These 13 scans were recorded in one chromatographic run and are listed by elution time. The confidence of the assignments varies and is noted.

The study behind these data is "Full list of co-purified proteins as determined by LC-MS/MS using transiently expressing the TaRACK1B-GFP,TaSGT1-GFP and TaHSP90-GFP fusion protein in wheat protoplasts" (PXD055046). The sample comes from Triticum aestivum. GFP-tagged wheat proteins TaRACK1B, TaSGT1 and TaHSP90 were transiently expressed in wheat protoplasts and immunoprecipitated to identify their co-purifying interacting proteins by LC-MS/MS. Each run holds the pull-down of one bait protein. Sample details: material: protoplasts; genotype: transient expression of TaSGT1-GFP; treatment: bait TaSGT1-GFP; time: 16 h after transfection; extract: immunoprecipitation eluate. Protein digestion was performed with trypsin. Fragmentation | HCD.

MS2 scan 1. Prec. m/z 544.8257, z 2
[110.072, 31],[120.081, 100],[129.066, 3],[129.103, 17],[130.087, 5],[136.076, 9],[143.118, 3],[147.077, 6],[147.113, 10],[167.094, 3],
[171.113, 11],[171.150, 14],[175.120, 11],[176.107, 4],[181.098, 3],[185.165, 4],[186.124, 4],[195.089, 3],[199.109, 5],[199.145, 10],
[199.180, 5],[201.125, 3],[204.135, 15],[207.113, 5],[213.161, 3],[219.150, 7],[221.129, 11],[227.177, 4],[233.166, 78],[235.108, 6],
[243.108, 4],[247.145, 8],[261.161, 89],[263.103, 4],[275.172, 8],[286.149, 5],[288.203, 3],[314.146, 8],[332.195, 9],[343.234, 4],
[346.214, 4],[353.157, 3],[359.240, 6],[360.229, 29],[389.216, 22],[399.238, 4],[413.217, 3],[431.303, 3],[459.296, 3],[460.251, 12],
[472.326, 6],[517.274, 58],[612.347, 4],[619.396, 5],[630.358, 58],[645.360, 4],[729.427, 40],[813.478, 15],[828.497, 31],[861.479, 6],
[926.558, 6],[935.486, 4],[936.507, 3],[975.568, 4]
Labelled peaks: 147.113 = y1 +K; 204.135 = y2 +G; 275.172 = y3 +A; 332.195 = y4 +G; 389.216 = y5 +G; 460.251 = y6 +A; 517.274 = y7 +G; 630.358 = y8 +I; 729.427 = y9 +V; 828.497 = y10 +V; 975.568 = y11 +F; 261.161 = b2 +LF; 360.229 = b3 +V; 459.296 = b4 +V; 129.103 = y1-18; 130.087 = y1-17; 186.124 = y2-18; 233.166 = a2; 431.303 = a4; 129.066 = internal GA; 143.118 = internal IG-28; 171.113 = internal IG; 171.150 = internal VV-28; 185.165 = internal VI-28; 199.145 = internal VV; 213.161 = internal VI; 219.150 = internal FV-28; 243.108 = internal GAGG; 247.145 = internal FV; 346.214 = internal FVV; 120.081 = imm. F
Possible identities:
1) LFVVIGAGGAGK, near certain, 99%
Monoisotopic mass: 1087.6390 Da
Matched intensity: 77%
Bonds covered: 11 of 11
Precursor neutral mass: 1087.637 Da
Order not shown by the fragments: none

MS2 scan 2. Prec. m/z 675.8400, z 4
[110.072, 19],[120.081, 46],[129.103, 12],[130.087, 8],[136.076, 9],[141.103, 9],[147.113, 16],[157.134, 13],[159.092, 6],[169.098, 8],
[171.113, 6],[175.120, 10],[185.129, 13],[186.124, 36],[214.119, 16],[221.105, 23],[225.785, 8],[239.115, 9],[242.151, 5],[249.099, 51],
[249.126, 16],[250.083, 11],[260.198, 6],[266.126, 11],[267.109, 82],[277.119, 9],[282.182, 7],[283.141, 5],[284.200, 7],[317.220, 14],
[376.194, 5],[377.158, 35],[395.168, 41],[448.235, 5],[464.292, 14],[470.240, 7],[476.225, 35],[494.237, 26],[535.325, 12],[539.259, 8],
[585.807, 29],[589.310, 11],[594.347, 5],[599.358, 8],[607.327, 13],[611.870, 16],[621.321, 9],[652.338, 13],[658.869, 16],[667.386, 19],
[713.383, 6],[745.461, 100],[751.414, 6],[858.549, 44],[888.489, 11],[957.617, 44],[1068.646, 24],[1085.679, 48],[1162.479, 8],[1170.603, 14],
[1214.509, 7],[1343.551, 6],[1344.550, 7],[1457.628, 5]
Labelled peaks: 175.120 = y1 +R; 376.194 = y3 +SN; 539.259 = y4 +Y; 652.338 = y5 +L; 751.414 = y6 +V; 1170.603 = y10; 585.807 = y10^2; 621.321 = y11^2 +A; 713.383 = y13^2 +AL; 277.119 = b2 +FE; 1162.479 = b11; 249.126 = a2; 110.072 = imm. H; 120.081 = imm. F; 136.076 = imm. Y
Possible identities:
1) FEEAAGHFSDAIALAPANHVLYSNR, very likely, 90%
Monoisotopic mass: 2699.3092 Da
Matched intensity: 18%
Bonds covered: 10 of 24
Precursor neutral mass: 2699.331 Da
Order not shown by the fragments: F1-E2, E3-A11, A13-L14, P16-H19, S23-N24

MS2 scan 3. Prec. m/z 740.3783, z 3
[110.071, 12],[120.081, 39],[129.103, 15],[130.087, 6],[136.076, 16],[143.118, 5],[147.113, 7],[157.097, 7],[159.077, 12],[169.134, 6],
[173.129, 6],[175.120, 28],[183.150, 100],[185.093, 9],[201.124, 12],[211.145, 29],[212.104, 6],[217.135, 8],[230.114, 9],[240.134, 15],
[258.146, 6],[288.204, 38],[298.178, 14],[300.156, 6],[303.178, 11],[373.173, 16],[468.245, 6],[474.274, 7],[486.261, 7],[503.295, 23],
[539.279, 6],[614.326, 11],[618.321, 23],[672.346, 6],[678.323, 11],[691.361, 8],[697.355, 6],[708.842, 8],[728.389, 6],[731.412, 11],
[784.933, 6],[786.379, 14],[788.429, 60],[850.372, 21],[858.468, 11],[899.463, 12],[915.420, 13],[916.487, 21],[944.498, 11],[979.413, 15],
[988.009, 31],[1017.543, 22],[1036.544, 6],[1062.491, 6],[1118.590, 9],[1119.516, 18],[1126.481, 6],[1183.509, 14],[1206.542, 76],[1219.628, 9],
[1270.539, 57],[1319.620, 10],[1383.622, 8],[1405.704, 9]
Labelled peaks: 175.120 = y1 +R; 303.178 = y3 +GA; 503.295 = y5 +SL; 618.321 = y6 +D; 731.412 = y7 +L; 788.429 = y8 +G; 916.487 = y9 +Q; 1017.543 = y10 +T; 1118.590 = y11 +T; 1219.628 = y12 +T; 1405.704 = y14 +GE; 159.077 = b2 +GT; 258.146 = b3 +V; 373.173 = b4 +D; 486.261 = b5 +I; 614.326 = b7 +AG; 899.463 = y9-17; 240.134 = b3-18; 468.245 = b5-18; 539.279 = b6-18; 697.355 = b8-18; 212.104 = internal AGT-18; 230.114 = internal AGT; 300.156 = internal DIA
Possible identities:
1) GTVDIAGTVGETTTQGLDSLGAR, near certain, 99%
Monoisotopic mass: 2218.1077 Da
Matched intensity: 33%
Bonds covered: 16 of 22
Precursor neutral mass: 2218.113 Da
Order not shown by the fragments: G1-T2, A6-G7, T8-V9, G10-E11, S19-L20, G21-A22

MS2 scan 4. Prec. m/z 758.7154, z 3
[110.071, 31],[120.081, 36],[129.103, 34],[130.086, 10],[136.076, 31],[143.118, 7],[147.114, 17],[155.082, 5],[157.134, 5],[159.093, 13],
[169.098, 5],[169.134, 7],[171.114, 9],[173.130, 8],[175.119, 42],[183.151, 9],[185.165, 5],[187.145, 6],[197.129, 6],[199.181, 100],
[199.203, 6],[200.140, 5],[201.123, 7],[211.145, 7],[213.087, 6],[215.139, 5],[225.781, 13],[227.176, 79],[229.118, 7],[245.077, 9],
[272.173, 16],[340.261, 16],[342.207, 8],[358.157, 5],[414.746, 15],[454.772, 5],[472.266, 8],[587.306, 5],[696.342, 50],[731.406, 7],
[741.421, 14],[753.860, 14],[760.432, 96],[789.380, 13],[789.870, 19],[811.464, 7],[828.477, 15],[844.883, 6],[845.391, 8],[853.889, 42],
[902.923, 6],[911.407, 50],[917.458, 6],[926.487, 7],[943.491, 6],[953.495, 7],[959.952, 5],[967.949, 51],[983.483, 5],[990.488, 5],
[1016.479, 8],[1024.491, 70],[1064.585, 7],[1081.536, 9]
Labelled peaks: 175.119 = y1 +R; 828.477 = y7; 414.746 = y7^2; 943.491 = y8 +D; 472.266 = y8^2; 587.306 = y10^2 +TE; 696.342 = y12^2 +SM; 753.860 = y13^2 +D; 789.380 = y14^2 +A; 853.889 = y15^2 +E; 911.407 = y16^2 +D; 967.949 = y17^2 +L; 1024.491 = y18^2 +I; 227.176 = b2 +II; 340.261 = b3 +I; 811.464 = y7-17; 926.487 = y8-17; 844.883 = y15-18^2; 845.391 = y15-17^2; 199.181 = a2; 201.123 = internal LD-28; 229.118 = internal LD; 245.077 = internal DE
Possible identities:
1) IIILDEADSMTEDAQNALRR, near certain, 99%
Monoisotopic mass: 2273.1322 Da
Matched intensity: 55%
Bonds covered: 11 of 19
Precursor neutral mass: 2273.124 Da
Order not shown by the fragments: S9-M10, T11-E12, A14-R19

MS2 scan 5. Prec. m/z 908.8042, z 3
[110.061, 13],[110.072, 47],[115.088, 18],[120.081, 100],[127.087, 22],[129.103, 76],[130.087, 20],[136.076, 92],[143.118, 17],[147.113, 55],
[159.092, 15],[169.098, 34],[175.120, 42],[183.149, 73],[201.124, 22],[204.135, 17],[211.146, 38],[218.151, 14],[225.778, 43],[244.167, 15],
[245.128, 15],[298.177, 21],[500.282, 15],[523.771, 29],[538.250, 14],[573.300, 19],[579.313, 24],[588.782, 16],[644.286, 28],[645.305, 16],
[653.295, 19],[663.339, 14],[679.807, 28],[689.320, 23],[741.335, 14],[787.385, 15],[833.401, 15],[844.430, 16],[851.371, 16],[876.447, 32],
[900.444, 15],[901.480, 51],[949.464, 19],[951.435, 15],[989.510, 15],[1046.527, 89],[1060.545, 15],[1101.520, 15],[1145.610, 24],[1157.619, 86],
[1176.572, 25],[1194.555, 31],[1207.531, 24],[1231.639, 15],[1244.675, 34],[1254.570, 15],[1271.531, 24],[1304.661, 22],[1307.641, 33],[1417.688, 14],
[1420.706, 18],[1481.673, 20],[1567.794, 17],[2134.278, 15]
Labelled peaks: 147.113 = y1 +K; 663.339 = y6; 876.447 = y8 +NV; 989.510 = y9 +I; 1060.545 = y10 +A; 1157.619 = y11 +P; 579.313 = y11^2; 1304.661 = y12 +F; 949.464 = b7; 1194.555 = b10 +SGT; 1307.641 = b11 +L; 1420.706 = b12 +L; 1567.794 = b13 +F; 129.103 = y1-18; 130.087 = y1-17; 127.087 = b2-17^2; 538.250 = b9-18^2; 588.782 = b10-18^2; 120.081 = imm. F; 136.076 = imm. Y
Possible identities:
1) RLYQMQESGTLLFPAINVNDSVTK, very likely, 90%
Monoisotopic mass: 2723.3953 Da
Matched intensity: 40%
Bonds covered: 10 of 23
Precursor neutral mass: 2723.391 Da
Order not shown by the fragments: R1-E7, S8-T10, N17-V18, N19-T23

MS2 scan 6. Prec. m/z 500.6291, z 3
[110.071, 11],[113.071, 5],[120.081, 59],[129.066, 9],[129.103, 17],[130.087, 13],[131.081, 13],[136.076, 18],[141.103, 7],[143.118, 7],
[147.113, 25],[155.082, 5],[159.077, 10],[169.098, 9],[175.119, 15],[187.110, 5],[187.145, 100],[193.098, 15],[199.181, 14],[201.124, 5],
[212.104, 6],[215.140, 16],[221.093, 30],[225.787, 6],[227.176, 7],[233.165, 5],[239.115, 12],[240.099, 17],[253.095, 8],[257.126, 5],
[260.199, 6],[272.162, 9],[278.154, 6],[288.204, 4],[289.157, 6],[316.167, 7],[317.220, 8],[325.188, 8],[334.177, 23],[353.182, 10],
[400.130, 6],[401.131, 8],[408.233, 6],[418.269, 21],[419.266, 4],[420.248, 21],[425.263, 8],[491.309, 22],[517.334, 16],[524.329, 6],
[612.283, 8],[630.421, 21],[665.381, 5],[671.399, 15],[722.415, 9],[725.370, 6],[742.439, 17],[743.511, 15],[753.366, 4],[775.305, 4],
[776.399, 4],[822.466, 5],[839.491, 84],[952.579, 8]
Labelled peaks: 175.119 = y1 +R; 288.204 = y2 +L; 425.263 = y3 +H; 524.329 = y4 +V; 671.399 = y5 +F; 742.439 = y6 +A; 839.491 = y7 +P; 420.248 = y7^2; 952.579 = y8 +I; 215.140 = b2 +TL; 272.162 = b3 +G; 408.233 = y3-17; 822.466 = y7-17; 187.145 = a2; 141.103 = internal PA-28; 169.098 = internal PA; 193.098 = internal GY-28; 199.181 = internal LI-28; 221.093 = internal GY; 227.176 = internal LI; 316.167 = internal PAF; 334.177 = internal LGY; 665.381 = internal PAFVHL; 110.071 = imm. H; 120.081 = imm. F; 136.076 = imm. Y
Possible identities:
1) TLGYLIPAFVHLR, near certain, 99%
Monoisotopic mass: 1498.8660 Da
Matched intensity: 59%
Bonds covered: 10 of 12
Precursor neutral mass: 1498.865 Da
Order not shown by the fragments: T1-L2, Y4-L5

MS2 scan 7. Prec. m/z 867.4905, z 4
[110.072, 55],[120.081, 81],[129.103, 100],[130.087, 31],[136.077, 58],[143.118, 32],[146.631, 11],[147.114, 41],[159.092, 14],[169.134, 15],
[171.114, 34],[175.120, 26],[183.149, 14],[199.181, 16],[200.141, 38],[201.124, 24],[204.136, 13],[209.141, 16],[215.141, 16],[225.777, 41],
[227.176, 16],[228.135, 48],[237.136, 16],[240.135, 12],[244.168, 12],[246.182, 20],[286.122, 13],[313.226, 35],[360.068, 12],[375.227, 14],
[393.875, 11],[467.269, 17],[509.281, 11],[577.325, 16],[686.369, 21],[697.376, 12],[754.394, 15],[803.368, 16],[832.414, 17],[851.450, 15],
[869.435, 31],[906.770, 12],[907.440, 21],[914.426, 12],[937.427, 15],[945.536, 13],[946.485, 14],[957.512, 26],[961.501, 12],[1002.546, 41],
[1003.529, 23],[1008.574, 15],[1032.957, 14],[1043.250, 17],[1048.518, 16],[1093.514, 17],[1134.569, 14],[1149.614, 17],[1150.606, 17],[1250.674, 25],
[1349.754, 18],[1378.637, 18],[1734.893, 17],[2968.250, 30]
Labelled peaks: 147.114 = y1 +K; 246.182 = y2 +V; 375.227 = y3 +E; 577.325 = y5 +TT; 945.536 = y9; 1002.546 = y10 +G; 1149.614 = y11 +F; 1250.674 = y12 +T; 1349.754 = y13 +V; 171.114 = b2 +IG; 228.135 = b3 +G; 129.103 = y1-18; 130.087 = y1-17; 143.118 = a2; 200.141 = a3; 286.122 = internal PGM; 120.081 = imm. F
Possible identities:
1) IGGIGTVPVGRVETGVIKPGMVVTFGPTGLTTEVK, toss-up, 45%
2) IGGIGTVPVGRVETGVLKPGMVVTFGPTGLTTEVK, toss-up, 45%
Leucine and isoleucine cannot be told apart here.
Precursor neutral mass: 3465.933 Da

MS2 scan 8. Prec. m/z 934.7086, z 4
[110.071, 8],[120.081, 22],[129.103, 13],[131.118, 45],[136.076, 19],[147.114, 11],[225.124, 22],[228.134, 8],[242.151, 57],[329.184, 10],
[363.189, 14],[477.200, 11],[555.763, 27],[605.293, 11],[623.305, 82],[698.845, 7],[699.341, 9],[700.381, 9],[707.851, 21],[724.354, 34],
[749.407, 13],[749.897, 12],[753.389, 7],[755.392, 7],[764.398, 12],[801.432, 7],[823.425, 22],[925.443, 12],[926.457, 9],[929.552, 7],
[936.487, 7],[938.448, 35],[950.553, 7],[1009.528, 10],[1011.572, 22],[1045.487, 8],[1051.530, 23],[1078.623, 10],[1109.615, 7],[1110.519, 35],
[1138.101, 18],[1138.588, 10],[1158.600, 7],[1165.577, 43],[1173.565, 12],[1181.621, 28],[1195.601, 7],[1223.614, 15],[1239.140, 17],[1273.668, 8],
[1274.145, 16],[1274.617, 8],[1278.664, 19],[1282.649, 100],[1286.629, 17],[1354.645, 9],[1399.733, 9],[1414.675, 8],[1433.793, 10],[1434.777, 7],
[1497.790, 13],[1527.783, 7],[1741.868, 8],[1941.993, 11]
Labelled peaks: 147.114 = y1 +K; 700.381 = y6; 801.432 = y7 +T; 1011.572 = y9 +PL; 1158.600 = y10 +M(+15.99); 1497.790 = y13 +PEL; 749.407 = y13^2; 753.389 = b7; 925.443 = b9 +GD; 1110.519 = b11 +QG; 555.763 = b11^2; 1223.614 = b12 +I; 1354.645 = b13 +M; 129.103 = y1-18; 1433.793 = y13-64; 938.448 = b18-18^2; 242.151 = internal IGA; 110.071 = imm. H; 120.081 = imm. F; 136.076 = imm. Y
Possible identities:
1) RPEEIGAGDQGIMFGYATDETPELM(+15.99)PLTHMLATK, very likely, 90%
Monoisotopic mass: 3734.7630 Da
Matched intensity: 31%
Bonds covered: 11 of 33
Precursor neutral mass: 3734.805 Da
Order not shown by the fragments: R1-A7, G8-D9, Q10-G11, F14-T21, P22-L24, P26-L27, H29-T33

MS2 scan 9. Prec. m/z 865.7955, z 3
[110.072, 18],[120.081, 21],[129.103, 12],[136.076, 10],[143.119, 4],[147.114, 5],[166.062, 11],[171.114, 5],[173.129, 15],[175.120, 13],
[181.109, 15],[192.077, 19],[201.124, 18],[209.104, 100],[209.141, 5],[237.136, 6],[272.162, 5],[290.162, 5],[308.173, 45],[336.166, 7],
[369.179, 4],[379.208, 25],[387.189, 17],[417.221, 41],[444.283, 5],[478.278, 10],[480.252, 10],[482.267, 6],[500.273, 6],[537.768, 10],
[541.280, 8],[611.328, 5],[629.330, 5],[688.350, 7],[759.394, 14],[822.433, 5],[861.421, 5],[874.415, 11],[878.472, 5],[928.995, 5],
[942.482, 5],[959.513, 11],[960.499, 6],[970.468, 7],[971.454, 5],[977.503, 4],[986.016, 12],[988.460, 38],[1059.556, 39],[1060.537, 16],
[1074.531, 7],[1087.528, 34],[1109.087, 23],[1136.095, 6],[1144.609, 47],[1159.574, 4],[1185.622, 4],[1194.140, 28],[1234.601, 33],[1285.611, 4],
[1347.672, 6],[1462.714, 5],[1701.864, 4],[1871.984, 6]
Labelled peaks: 175.120 = y1 +R; 417.221 = y4 +GQG; 959.513 = y9; 480.252 = y9^2; 1074.531 = y10 +D; 537.768 = y10^2; 878.472 = y16^2; 928.995 = y17^2 +T; 986.016 = y18^2 +N; 1059.556 = y19^2 +F; 1109.087 = y20^2 +V; 1144.609 = y21^2 +A; 1194.140 = y22^2 +V; 209.104 = b2 +AH; 308.173 = b3 +V; 379.208 = b4 +A; 478.278 = b5 +V; 942.482 = y9-17; 1285.611 = y12-17; 977.503 = y18-17^2; 1136.095 = y21-17^2; 1185.622 = y22-17^2; 290.162 = b3-18; 822.433 = b8-18; 181.109 = a2; 143.119 = internal VA-28; 171.114 = internal VA; 209.141 = internal HV-28; 237.136 = internal HV; 387.189 = internal LTDG; 110.072 = imm. H; 120.081 = imm. F
Possible identities:
1) AHVAVFNTLLQVLDDGRLTDGQGR, very likely, 90%
Monoisotopic mass: 2594.3565 Da
Matched intensity: 62%
Bonds covered: 11 of 23
Precursor neutral mass: 2594.365 Da
Order not shown by the fragments: A1-H2, L9-D14, G16-D20, G21-G23

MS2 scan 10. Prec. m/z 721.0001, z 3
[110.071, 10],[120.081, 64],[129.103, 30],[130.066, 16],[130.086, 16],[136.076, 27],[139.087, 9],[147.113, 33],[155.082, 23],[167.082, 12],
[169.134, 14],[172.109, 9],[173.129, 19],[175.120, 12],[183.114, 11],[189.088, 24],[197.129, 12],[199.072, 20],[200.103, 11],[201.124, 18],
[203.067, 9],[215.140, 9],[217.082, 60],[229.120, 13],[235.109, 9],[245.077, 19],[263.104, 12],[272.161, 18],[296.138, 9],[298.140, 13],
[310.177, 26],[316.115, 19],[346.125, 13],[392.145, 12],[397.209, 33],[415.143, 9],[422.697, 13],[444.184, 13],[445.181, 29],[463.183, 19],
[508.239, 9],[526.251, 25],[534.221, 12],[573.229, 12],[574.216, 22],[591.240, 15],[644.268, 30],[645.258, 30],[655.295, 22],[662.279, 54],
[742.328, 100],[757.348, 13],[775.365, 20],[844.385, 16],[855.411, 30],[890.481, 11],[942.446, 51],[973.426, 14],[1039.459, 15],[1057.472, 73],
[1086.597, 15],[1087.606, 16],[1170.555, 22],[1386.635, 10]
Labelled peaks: 147.113 = y1 +K; 310.177 = y2 +Y; 397.209 = y3 +S; 526.251 = y4 +E; 655.295 = y5 +E; 742.328 = y6 +S; 855.411 = y7 +L; 942.446 = y8 +S; 1057.472 = y9 +D; 1170.555 = y10 +L; 1386.635 = y12 +SE; 200.103 = b2 +QA; 591.240 = b5 +FDE; 662.279 = b6 +A; 775.365 = b7 +I; 129.103 = y1-18; 130.086 = y1-17; 508.239 = y4-18; 1039.459 = y9-18; 444.184 = b4-18; 573.229 = b5-18; 574.216 = b5-17; 644.268 = b6-18; 645.258 = b6-17; 757.348 = b7-18; 844.385 = b8-18; 973.426 = b9-18; 172.109 = a2; 173.129 = internal IS-28; 183.114 = internal IS-18; 189.088 = internal SE-28; 199.072 = internal SE-18; 201.124 = internal IS; 203.067 = internal DS; 217.082 = internal SE; 229.120 = internal LD; 235.109 = internal FD-28; 245.077 = internal DE; 263.104 = internal FD; 272.161 = internal AIS; 316.115 = internal DEA; 346.125 = internal SEE; 392.145 = internal FDE; 463.183 = internal AFDE; 120.081 = imm. F; 136.076 = imm. Y
Possible identities:
1) QAFDEAISELDSLSEESYK, near certain, 99%
Monoisotopic mass: 2159.9746 Da
Matched intensity: 82%
Bonds covered: 14 of 18
Precursor neutral mass: 2159.978 Da
Order not shown by the fragments: Q1-A2, F3-E5, S8-E9

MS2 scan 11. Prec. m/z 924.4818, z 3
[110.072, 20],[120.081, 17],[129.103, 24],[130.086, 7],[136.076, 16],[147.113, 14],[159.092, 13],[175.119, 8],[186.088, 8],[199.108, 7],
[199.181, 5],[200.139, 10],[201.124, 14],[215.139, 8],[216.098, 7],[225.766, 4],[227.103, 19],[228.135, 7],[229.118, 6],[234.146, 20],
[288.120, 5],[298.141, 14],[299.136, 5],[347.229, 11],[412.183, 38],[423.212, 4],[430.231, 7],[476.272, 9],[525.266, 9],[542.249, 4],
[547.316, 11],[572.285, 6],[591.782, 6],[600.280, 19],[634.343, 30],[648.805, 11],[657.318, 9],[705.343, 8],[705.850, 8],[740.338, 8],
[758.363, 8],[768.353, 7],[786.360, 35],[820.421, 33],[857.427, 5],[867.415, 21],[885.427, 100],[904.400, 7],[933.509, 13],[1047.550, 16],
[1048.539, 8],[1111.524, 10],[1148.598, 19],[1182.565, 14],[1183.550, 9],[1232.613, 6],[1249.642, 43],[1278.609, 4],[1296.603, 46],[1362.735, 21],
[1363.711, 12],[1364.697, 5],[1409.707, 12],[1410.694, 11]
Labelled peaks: 147.113 = y1 +K; 234.146 = y2 +S; 347.229 = y3 +L; 476.272 = y4 +E; 547.316 = y5 +A; 634.343 = y6 +S; 820.421 = y7 +W; 933.509 = y8 +L; 1047.550 = y9 +N; 1148.598 = y10 +T; 1249.642 = y11 +T; 1362.735 = y12 +I; 229.118 = b2 +EV; 600.280 = b5 +YAH; 786.360 = b6 +W; 885.427 = b7 +V; 1111.524 = b9 +PE; 1182.565 = b10 +A; 591.782 = b10^2; 1296.603 = b11 +N; 648.805 = b11^2; 1409.707 = b12 +I; 705.343 = b12^2; 129.103 = y1-18; 130.086 = y1-17; 1232.613 = y11-17; 768.353 = b6-18; 867.415 = b7-18; 1278.609 = b11-18; 201.124 = a2; 572.285 = a5; 758.363 = a6; 186.088 = internal AN; 199.108 = internal PE-28; 200.139 = internal NI-28; 215.139 = internal IT; 216.098 = internal TN; 227.103 = internal PE; 228.135 = internal NI; 288.120 = internal SAE; 298.141 = internal PEA; 412.183 = internal PEAN; 423.212 = internal HWV; 430.231 = internal ITTN; 525.266 = internal PEANI; 110.072 = imm. H; 136.076 = imm. Y; 159.092 = imm. W; 705.850 = b12^2 iso1
Possible identities:
1) EVYAHWVPEANIITTNLWSAELSK, very likely, 90%
Monoisotopic mass: 2770.3966 Da
Matched intensity: 87%
Bonds covered: 19 of 23
Taxon: Triticum aestivum
Precursor neutral mass: 2770.424 Da
Order not shown by the fragments: E1-V2, Y3-H5, P8-E9

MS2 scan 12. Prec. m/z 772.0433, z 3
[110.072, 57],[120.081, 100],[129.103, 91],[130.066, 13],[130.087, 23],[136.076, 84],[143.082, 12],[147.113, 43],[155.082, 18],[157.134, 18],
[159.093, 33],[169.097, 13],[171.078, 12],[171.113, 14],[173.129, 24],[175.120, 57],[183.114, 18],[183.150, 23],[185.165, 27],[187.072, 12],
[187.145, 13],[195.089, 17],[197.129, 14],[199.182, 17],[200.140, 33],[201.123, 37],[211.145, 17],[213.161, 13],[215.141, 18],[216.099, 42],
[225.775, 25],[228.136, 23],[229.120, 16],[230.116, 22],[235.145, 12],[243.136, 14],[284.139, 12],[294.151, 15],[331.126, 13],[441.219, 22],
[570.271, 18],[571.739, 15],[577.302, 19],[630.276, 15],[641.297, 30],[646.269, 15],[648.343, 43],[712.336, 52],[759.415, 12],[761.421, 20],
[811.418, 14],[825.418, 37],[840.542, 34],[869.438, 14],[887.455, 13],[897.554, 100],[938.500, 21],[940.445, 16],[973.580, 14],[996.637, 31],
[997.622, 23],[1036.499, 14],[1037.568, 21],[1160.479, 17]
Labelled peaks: 147.113 = y1 +K; 294.151 = y2 +M(+15.99); 441.219 = y3 +F; 641.297 = y5 +AE; 712.336 = y6 +A; 825.418 = y7 +L; 938.500 = y8 +L; 1037.568 = y9 +V; 216.099 = b2 +SQ; 331.126 = b3 +D; 646.269 = b6 +SEV; 129.103 = y1-18; 130.087 = y1-17; 577.302 = y5-64; 761.421 = y7-64; 973.580 = y9-64; 1160.479 = b12-18; 120.081 = imm. F
Possible identities:
1) SQDSEVGDGTTTVVLLAAEFM(+15.99)K, near certain, 99%
Monoisotopic mass: 2313.1046 Da
Matched intensity: 35%
Bonds covered: 11 of 21
Precursor neutral mass: 2313.108 Da
Order not shown by the fragments: S1-Q2, S4-V6, G7-V13, A18-E19

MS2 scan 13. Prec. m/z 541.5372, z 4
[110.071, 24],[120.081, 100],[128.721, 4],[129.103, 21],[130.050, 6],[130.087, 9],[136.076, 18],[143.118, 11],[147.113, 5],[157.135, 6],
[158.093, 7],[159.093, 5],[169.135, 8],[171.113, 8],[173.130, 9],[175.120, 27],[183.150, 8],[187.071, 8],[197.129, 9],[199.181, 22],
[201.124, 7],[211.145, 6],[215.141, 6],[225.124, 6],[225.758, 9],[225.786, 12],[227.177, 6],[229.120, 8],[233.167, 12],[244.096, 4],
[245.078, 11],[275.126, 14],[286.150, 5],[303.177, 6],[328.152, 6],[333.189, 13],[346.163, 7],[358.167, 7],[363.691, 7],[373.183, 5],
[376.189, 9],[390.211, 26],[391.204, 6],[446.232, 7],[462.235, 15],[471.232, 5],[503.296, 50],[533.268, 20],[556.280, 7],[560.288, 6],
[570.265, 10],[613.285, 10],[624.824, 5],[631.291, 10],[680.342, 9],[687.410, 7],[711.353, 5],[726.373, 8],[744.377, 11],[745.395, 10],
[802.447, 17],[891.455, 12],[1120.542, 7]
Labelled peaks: 175.120 = y1 +R; 303.177 = y2 +Q; 390.211 = y3 +S; 503.296 = y4 +I; 687.410 = y6 +AI; 802.447 = y7 +D; 275.126 = b2 +HH; 346.163 = b3 +A; 631.291 = b6 +PST; 744.377 = b7 +I; 891.455 = b8 +F; 446.232 = b8^2; 560.288 = b10^2 +LD; 158.093 = y1-17; 286.150 = y2-17; 373.183 = y3-17; 328.152 = b3-18; 613.285 = b6-18; 726.373 = b7-18; 363.691 = b7-18^2; 173.130 = internal IS-28; 187.071 = internal DA; 197.129 = internal TI-18; 199.181 = internal II-28; 201.124 = internal IS; 215.141 = internal TI; 227.177 = internal II; 229.120 = internal LD; 245.078 = internal DE; 376.189 = internal FLD; 110.071 = imm. H; 120.081 = imm. F
Possible identities:
1) HHAPSTIFLDEIDAIISQR, near certain, 99%
Monoisotopic mass: 2162.1120 Da
Matched intensity: 63%
Bonds covered: 12 of 18
Precursor neutral mass: 2162.120 Da
Order not shown by the fragments: P4-T6, L9-D10, E11-I12, A14-I15